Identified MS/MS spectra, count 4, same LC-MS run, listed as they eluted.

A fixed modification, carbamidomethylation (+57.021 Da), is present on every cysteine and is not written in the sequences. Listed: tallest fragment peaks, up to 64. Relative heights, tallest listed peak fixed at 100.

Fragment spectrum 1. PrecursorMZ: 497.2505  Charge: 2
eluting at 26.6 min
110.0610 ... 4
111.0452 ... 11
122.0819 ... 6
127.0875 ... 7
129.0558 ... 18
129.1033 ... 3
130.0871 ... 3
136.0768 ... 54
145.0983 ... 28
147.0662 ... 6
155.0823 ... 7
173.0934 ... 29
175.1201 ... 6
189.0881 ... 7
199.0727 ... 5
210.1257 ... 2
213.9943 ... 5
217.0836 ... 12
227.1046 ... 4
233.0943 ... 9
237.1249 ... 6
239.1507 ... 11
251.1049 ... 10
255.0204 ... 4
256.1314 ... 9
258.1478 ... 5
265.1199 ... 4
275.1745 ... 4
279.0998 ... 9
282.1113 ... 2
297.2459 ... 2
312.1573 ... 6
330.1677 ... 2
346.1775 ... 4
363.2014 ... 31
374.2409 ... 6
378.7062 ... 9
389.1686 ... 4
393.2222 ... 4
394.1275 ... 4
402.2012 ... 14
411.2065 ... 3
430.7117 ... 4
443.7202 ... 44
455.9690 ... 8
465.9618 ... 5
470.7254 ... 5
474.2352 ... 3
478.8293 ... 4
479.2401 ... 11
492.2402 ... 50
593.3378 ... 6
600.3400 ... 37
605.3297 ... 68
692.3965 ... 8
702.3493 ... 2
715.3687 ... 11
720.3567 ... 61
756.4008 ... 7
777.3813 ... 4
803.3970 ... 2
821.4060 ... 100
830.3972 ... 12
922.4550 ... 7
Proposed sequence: ATTDLESTR (almost certain, 99%)
Fragment annotation:
110.0610 ... 4 [?]
111.0452 ... 11 [?]
122.0819 ... 6 [?]
127.0875 ... 7 [?]
129.0558 ... 18 [?]
129.1033 ... 3 [?]
130.0871 ... 3 [?]
136.0768 ... 54 [?]
145.0983 ... 28 [a2]
147.0662 ... 6 [?]
155.0823 ... 7 [b2-H2O]
173.0934 ... 29 [b2]
175.1201 ... 6 [y1]
189.0881 ... 7 [int(ST)]
199.0727 ... 5 [int(TD-H2O)]
210.1257 ... 2 [?]
213.9943 ... 5 [?]
217.0836 ... 12 [int(TD)]
227.1046 ... 4 [?]
233.0943 ... 9 [?]
237.1249 ... 6 [?]
239.1507 ... 11 [?]
251.1049 ... 10 [?]
255.0204 ... 4 [?]
256.1314 ... 9 [b3-H2O]
258.1478 ... 5 [?]
265.1199 ... 4 [?]
275.1745 ... 4 [?]
279.0998 ... 9 [?]
282.1113 ... 2 [?]
297.2459 ... 2 [?]
312.1573 ... 6 [int(TDL-H2O)]
330.1677 ... 2 [int(TDL)]
346.1775 ... 4 [y3-NH3]
363.2014 ... 31 [y3]
374.2409 ... 6 [?]
378.7062 ... 9 [?]
389.1686 ... 4 [b4]
393.2222 ... 4 [?]
394.1275 ... 4 [?]
402.2012 ... 14 [y7-H2O++]
411.2065 ... 3 [y7++]
430.7117 ... 4 [?]
443.7202 ... 44 [?]
455.9690 ... 8 [?]
465.9618 ... 5 [?]
470.7254 ... 5 [?]
474.2352 ... 3 [y4-H2O]
478.8293 ... 4 [?]
479.2401 ... 11 [?]
492.2402 ... 50 [y4]
593.3378 ... 6 [?]
600.3400 ... 37 [?]
605.3297 ... 68 [y5]
692.3965 ... 8 [?]
702.3493 ... 2 [y6-H2O]
715.3687 ... 11 [?]
720.3567 ... 61 [y6]
756.4008 ... 7 [?]
777.3813 ... 4 [?]
803.3970 ... 2 [y7-H2O]
821.4060 ... 100 [y7]
830.3972 ... 12 [?]
922.4550 ... 7 [y8]

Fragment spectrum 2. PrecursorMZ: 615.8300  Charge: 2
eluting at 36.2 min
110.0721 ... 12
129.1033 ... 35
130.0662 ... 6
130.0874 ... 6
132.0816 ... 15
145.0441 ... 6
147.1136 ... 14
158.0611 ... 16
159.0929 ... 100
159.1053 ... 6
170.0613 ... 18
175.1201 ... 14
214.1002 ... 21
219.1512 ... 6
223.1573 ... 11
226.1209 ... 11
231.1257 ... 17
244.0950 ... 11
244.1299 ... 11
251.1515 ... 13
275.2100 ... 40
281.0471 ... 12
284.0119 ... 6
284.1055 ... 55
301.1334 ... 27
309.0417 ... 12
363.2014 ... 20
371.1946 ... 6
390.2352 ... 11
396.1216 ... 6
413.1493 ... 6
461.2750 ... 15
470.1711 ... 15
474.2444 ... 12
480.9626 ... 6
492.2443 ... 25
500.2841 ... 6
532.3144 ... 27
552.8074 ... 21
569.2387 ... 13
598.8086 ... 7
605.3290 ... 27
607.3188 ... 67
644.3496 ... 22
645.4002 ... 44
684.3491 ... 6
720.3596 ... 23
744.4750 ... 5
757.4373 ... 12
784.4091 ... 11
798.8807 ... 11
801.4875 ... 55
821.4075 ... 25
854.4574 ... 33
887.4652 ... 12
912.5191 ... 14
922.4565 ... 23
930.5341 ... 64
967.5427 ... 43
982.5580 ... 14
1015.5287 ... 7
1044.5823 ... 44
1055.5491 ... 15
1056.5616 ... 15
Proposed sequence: WNEGVLAADKK (almost certain, 99%)
Fragment annotation:
110.0721 ... 12 [?]
129.1033 ... 35 [y1-H2O]
130.0662 ... 6 [?]
130.0874 ... 6 [y1-NH3]
132.0816 ... 15 [?]
145.0441 ... 6 [?]
147.1136 ... 14 [y1]
158.0611 ... 16 [?]
159.0929 ... 100 [imm W]
159.1053 ... 6 [?]
170.0613 ... 18 [?]
175.1201 ... 14 [?]
214.1002 ... 21 [?]
219.1512 ... 6 [?]
223.1573 ... 11 [?]
226.1209 ... 11 [?]
231.1257 ... 17 [?]
244.0950 ... 11 [int(NE)]
244.1299 ... 11 [int(DK)]
251.1515 ... 13 [?]
275.2100 ... 40 [y2]
281.0471 ... 12 [?]
284.0119 ... 6 [?]
284.1055 ... 55 [b2-NH3]
301.1334 ... 27 [b2]
309.0417 ... 12 [?]
363.2014 ... 20 [?]
371.1946 ... 6 [int(LAAD)]
390.2352 ... 11 [y3]
396.1216 ... 6 [?]
413.1493 ... 6 [b3-NH3]
461.2750 ... 15 [y4]
470.1711 ... 15 [b4-NH3]
474.2444 ... 12 [?]
480.9626 ... 6 [?]
492.2443 ... 25 [?]
500.2841 ... 6 [?]
532.3144 ... 27 [y5]
552.8074 ... 21 [?]
569.2387 ... 13 [b5-NH3]
598.8086 ... 7 [?]
605.3290 ... 27 [?]
607.3188 ... 67 [precursor-NH3++]
644.3496 ... 22 [?]
645.4002 ... 44 [y6]
684.3491 ... 6 [?]
720.3596 ... 23 [?]
744.4750 ... 5 [y7]
757.4373 ... 12 [?]
784.4091 ... 11 [?]
798.8807 ... 11 [?]
801.4875 ... 55 [y8]
821.4075 ... 25 [?]
854.4574 ... 33 [?]
887.4652 ... 12 [?]
912.5191 ... 14 [y9-H2O]
922.4565 ... 23 [?]
930.5341 ... 64 [y9]
967.5427 ... 43 [?]
982.5580 ... 14 [?]
1015.5287 ... 7 [?]
1044.5823 ... 44 [y10]
1055.5491 ... 15 [?]
1056.5616 ... 15 [?]

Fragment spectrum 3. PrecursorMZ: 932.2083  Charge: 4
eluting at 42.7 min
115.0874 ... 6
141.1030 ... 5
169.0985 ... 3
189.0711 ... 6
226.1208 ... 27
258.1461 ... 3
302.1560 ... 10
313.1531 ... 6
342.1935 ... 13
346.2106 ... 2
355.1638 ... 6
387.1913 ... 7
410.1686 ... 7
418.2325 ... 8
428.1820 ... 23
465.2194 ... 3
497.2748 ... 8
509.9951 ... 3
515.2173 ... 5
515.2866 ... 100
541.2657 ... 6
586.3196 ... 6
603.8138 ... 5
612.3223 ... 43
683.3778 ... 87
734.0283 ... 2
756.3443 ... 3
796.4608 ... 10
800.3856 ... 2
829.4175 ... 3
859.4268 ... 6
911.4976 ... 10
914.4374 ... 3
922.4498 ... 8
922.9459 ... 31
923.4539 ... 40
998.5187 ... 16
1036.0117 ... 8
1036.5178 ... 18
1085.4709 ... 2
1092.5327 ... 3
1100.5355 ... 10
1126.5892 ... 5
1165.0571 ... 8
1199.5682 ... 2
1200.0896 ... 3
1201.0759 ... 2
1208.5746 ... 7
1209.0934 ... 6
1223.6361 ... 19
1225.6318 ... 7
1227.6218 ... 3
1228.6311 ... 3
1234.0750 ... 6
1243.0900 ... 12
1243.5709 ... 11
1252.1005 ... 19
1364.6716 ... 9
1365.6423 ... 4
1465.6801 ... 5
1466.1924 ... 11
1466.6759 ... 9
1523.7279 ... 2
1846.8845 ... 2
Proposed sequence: NYLEPVELRIHPQQQPQEESSPQSDIPAPPSSK (highly likely, 90%)
Fragment annotation:
115.0874 ... 6 [?]
141.1030 ... 5 [int(PA-CO)]
169.0985 ... 3 [int(PA)]
189.0711 ... 6 [?]
226.1208 ... 27 [int(PQ)]
258.1461 ... 3 [y5++]
302.1560 ... 10 [?]
313.1531 ... 6 [int(SPQ)]
342.1935 ... 13 [y7++]
346.2106 ... 2 [?]
355.1638 ... 6 [int(PQE)]
387.1913 ... 7 [?]
410.1686 ... 7 [?]
418.2325 ... 8 [y4]
428.1820 ... 23 [int(PQSD)]
465.2194 ... 3 [?]
497.2748 ... 8 [y5-H2O]
509.9951 ... 3 [?]
515.2173 ... 5 [?]
515.2866 ... 100 [y5]
541.2657 ... 6 [int(PQSDI)]
586.3196 ... 6 [y6]
603.8138 ... 5 [y12-NH3++]
612.3223 ... 43 [y12++]
683.3778 ... 87 [y7]
734.0283 ... 2 [?]
756.3443 ... 3 [?]
796.4608 ... 10 [y8]
800.3856 ... 2 [?]
829.4175 ... 3 [?]
859.4268 ... 6 [?]
911.4976 ... 10 [y9]
914.4374 ... 3 [?]
922.4498 ... 8 [?]
922.9459 ... 31 [?]
923.4539 ... 40 [y25+++]
998.5187 ... 16 [y10]
1036.0117 ... 8 [?]
1036.5178 ... 18 [?]
1085.4709 ... 2 [?]
1092.5327 ... 3 [?]
1100.5355 ... 10 [?]
1126.5892 ... 5 [y11]
1165.0571 ... 8 [?]
1199.5682 ... 2 [?]
1200.0896 ... 3 [b20-NH3++]
1201.0759 ... 2 [?]
1208.5746 ... 7 [b20++]
1209.0934 ... 6 [?]
1223.6361 ... 19 [y12]
1225.6318 ... 7 [?]
1227.6218 ... 3 [?]
1228.6311 ... 3 [?]
1234.0750 ... 6 [?]
1243.0900 ... 12 [b21-H2O++]
1243.5709 ... 11 [?]
1252.1005 ... 19 [b21++]
1364.6716 ... 9 [b23++]
1365.6423 ... 4 [?]
1465.6801 ... 5 [b25++]
1466.1924 ... 11 [b25++ isotope]
1466.6759 ... 9 [?]
1523.7279 ... 2 [?]
1846.8845 ... 2 [?]

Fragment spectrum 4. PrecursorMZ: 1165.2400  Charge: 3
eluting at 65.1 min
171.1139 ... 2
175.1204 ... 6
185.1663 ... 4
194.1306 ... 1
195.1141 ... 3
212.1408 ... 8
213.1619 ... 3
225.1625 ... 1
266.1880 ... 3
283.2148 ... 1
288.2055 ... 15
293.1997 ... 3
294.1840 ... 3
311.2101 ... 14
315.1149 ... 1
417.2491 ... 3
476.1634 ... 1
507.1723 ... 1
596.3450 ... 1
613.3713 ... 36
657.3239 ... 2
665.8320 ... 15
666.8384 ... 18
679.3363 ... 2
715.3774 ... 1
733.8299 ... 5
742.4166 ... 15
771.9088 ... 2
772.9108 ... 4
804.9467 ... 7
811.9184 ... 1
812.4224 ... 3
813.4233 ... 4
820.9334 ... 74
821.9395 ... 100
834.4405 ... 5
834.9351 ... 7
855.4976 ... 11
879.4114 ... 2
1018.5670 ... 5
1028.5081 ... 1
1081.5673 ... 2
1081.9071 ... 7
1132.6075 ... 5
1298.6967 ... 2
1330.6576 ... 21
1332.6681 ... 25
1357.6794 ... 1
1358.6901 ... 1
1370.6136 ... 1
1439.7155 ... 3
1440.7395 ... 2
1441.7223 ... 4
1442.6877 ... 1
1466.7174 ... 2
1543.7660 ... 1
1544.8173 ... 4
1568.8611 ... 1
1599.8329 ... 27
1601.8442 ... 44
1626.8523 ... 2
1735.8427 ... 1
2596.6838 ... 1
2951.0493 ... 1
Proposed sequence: KKGNDNWATVM[Oxidation]FNGQKGLVPCNYLEPVELR (highly likely, 90%)
Fragment annotation:
171.1139 ... 2 [?]
175.1204 ... 6 [y1]
185.1663 ... 4 [?]
194.1306 ... 1 [?]
195.1141 ... 3 [?]
212.1408 ... 8 [?]
213.1619 ... 3 [?]
225.1625 ... 1 [?]
266.1880 ... 3 [?]
283.2148 ... 1 [?]
288.2055 ... 15 [y2]
293.1997 ... 3 [?]
294.1840 ... 3 [?]
311.2101 ... 14 [?]
315.1149 ... 1 [?]
417.2491 ... 3 [y3]
476.1634 ... 1 [?]
507.1723 ... 1 [?]
596.3450 ... 1 [y5-NH3]
613.3713 ... 36 [y5]
657.3239 ... 2 [?]
665.8320 ... 15 [?]
666.8384 ... 18 [?]
679.3363 ... 2 [?]
715.3774 ... 1 [?]
733.8299 ... 5 [?]
742.4166 ... 15 [y6]
771.9088 ... 2 [?]
772.9108 ... 4 [?]
804.9467 ... 7 [?]
811.9184 ... 1 [?]
812.4224 ... 3 [?]
813.4233 ... 4 [?]
820.9334 ... 74 [y14-H2O++]
821.9395 ... 100 [?]
834.4405 ... 5 [?]
834.9351 ... 7 [?]
855.4976 ... 11 [y7]
879.4114 ... 2 [?]
1018.5670 ... 5 [y8]
1028.5081 ... 1 [?]
1081.5673 ... 2 [?]
1081.9071 ... 7 [?]
1132.6075 ... 5 [y9]
1298.6967 ... 2 [?]
1330.6576 ... 21 [?]
1332.6681 ... 25 [?]
1357.6794 ... 1 [?]
1358.6901 ... 1 [?]
1370.6136 ... 1 [?]
1439.7155 ... 3 [?]
1440.7395 ... 2 [?]
1441.7223 ... 4 [?]
1442.6877 ... 1 [?]
1466.7174 ... 2 [?]
1543.7660 ... 1 [?]
1544.8173 ... 4 [?]
1568.8611 ... 1 [?]
1599.8329 ... 27 [?]
1601.8442 ... 44 [y13]
1626.8523 ... 2 [?]
1735.8427 ... 1 [?]
2596.6838 ... 1 [?]
2951.0493 ... 1 [?]

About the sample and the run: Sample organism: Homo sapiens. Peptides were fragmented with HCD.